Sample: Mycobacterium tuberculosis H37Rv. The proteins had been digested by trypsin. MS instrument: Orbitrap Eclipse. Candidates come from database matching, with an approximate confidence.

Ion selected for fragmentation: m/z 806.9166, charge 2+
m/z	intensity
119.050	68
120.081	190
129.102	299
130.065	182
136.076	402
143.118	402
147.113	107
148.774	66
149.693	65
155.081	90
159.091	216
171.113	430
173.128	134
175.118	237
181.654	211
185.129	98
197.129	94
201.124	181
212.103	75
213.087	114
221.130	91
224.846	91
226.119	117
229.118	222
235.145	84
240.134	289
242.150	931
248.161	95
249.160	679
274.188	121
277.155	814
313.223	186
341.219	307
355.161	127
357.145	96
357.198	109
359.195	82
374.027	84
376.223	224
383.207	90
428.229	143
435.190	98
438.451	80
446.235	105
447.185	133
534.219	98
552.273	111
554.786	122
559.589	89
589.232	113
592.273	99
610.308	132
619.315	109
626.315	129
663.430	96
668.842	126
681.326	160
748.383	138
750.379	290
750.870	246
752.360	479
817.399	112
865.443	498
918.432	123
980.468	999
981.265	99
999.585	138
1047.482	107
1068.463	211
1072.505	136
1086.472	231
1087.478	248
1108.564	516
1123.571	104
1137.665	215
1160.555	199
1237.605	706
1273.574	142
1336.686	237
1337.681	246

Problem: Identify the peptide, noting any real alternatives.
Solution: {"IYVEKDIAEEFTR": 0.99}

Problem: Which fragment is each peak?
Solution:
m/z 980.468: y8
m/z 277.155: b2
m/z 1237.605: y10
m/z 249.160: a2
m/z 1108.564: y9
m/z 865.443: y7
m/z 752.360: y6
m/z 136.076: immonium Y
m/z 750.379: y12²⁺
m/z 1337.681: b11
m/z 1336.686: y11
m/z 175.118: y1
m/z 376.223: b3
m/z 229.118: int VE
m/z 120.081: immonium F
m/z 201.124: int VE-CO
m/z 681.326: y5
m/z 748.383: b6
m/z 610.308: y10-H2O²⁺
m/z 668.842: y11²⁺
m/z 554.786: y9²⁺
m/z 552.273: y4
m/z 619.315: y10²⁺
m/z 185.129: int IA

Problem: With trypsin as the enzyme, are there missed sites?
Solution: The number of missed sites is 1: after K5.

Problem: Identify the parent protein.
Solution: Putative succinate-semialdehyde dehydrogenase [NADP(+)] 2 (gabD2, P9WNX7), residues 294 to 306.